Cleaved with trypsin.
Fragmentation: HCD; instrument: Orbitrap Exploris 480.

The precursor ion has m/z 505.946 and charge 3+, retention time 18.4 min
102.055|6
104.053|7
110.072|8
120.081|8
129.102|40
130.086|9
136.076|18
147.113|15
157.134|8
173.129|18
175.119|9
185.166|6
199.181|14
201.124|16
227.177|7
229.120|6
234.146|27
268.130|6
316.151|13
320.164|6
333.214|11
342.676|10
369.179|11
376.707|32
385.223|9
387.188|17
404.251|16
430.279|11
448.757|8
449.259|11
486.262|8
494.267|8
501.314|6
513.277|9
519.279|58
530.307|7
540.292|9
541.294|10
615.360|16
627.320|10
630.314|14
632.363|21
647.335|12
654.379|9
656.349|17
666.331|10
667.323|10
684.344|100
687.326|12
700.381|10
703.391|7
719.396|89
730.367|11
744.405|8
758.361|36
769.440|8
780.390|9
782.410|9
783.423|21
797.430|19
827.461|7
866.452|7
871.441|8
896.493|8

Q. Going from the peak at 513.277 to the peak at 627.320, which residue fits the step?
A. Observed difference: 114.043. Matching residue: asparagine (N). Residue mass: 114.043.

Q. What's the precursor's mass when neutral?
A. 1514.816 Da = 3 × (m/z − 1.00728).

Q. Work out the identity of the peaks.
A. y1+ = 147.113, y2+ = 234.146, y3+ = 333.214, y4+ = 404.251, y5+ = 519.279, y6+ = 632.363, y7+ = 719.396, b4+ = 513.277, b5+ = 627.320, b6+ = 684.344, b6++ = 342.676, b7+ = 797.430, y1-H2O+ = 129.102, y1-NH3+ = 130.086, b6-H2O+ = 666.331, b6-NH3+ = 667.323, b8-H2O+ = 866.452, a6+ = 656.349, int(LS-CO) = 173.129, int(LS) = 201.124, int(LD) = 229.120, int(SLD) = 316.151, int(SLDA) = 387.188, Imm-E = 102.055

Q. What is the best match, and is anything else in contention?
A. IRNENGLSLDAVSK - 99%

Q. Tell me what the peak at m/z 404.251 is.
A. Identity of m/z 404.251: y4+ - the last 4 residues (AVSK), charge 1+.

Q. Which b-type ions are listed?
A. b4, b5, b6 and b7.

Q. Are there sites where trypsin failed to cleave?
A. The chain stayed uncut after R2, which makes 1.

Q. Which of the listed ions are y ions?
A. y1, y2, y3, y4, y5, y6 and y7.